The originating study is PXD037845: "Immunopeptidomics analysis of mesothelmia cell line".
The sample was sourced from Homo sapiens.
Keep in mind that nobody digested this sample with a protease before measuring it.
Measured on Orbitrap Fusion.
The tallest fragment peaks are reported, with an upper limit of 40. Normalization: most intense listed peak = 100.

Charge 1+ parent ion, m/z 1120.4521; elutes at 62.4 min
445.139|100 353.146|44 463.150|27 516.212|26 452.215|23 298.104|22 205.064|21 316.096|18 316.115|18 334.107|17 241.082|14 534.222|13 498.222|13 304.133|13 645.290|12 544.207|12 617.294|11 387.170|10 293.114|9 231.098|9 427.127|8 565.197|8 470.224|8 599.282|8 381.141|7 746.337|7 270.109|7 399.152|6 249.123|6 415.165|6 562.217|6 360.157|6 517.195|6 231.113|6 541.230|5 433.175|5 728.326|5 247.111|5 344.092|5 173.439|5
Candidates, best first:
* EEGM[Oxidation]VFTEY [fairly confident, 90%]
Mods: oxidation on M4
Elemental formula: C49H69N9O19S
Theoretical neutral mass: 1119.4430 Da
Explained intensity: 52%
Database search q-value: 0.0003
Measured neutral mass: 1119.445 Da
Order not fixed by the main ion series: E1-G3, F6-Y9
Assignments: 316.12 = b3+; 463.15 = b4+; 562.22 = b5+; 293.11 = y2-H2O+; 541.23 = y4-H2O+; 399.15 = b4-CH4SO+; 445.14 = b4-H2O+; 498.22 = b5-CH4SO+; 544.21 = b5-H2O+; 645.29 = b6-CH4SO+; 746.34 = b7-CH4SO+; 231.10 = a2+; 534.22 = a5+; 304.13 = int. GM[Oxidation]V; 316.10 = int. EGM[Oxidation]-H2O; 334.11 = int. EGM[Oxidation]; 433.18 = int. EGM[Oxidation]V